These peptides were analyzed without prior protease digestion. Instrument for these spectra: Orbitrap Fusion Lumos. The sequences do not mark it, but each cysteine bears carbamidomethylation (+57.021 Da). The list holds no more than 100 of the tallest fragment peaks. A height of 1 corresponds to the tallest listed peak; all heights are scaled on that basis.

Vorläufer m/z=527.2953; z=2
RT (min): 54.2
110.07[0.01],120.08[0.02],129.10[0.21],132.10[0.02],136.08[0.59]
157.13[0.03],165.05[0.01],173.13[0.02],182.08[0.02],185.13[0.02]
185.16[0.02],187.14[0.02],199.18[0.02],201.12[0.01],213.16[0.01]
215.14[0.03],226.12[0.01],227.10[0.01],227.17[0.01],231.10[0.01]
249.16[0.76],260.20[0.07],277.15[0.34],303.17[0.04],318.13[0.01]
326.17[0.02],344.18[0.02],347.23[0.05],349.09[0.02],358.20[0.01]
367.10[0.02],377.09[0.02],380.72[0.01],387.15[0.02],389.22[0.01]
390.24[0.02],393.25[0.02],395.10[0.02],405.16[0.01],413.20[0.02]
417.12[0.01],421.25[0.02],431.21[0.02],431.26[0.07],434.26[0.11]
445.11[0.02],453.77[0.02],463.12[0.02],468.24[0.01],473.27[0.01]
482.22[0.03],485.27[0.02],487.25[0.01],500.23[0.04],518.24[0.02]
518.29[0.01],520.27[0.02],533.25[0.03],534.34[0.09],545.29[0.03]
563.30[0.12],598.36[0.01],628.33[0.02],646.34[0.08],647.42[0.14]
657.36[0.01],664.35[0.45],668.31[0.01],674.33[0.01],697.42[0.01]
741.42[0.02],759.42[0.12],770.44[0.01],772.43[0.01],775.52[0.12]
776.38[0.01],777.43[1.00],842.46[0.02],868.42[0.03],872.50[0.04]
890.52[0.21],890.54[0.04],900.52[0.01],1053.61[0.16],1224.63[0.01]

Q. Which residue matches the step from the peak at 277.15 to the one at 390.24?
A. It works out to 113.09, which fits leucine or isoleucine (L/I) (residue mass 113.08).

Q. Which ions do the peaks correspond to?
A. 132.10 -> y1, 136.08 -> immonium Y, 187.14 -> LT-CO internal, 199.18 -> LL-CO internal, 215.14 -> LT internal, 227.17 -> LL internal, 231.10 -> TE internal, 249.16 -> a2, 260.20 -> y2, 277.15 -> b2, 303.17 -> SSK internal, 318.13 -> TES internal, 326.17 -> LTE-H2O internal, 344.18 -> LTE internal, 347.23 -> y3, 389.22 -> y7^2, 390.24 -> b3, 405.16 -> TESS internal, 431.21 -> LTES internal, 434.26 -> y4, 473.27 -> b4-H2O, 518.29 -> prec-H2O^2, 545.29 -> y5-H2O, 563.30 -> y5, 646.34 -> y6-H2O, 664.35 -> y6, 759.42 -> y7-H2O, 776.38 -> b7-H2O, 777.43 -> y7, 872.50 -> y8-H2O, 890.52 -> y8

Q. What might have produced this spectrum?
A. YLLTESSKL [confident, 99%]
Another precursor seems to contribute: VLQEKVPEI, 2+, precursor 527.81. Ions: 213.16 -> b2, 358.20 -> y3, 598.36 -> b5, 697.42 -> b6, 842.46 -> y7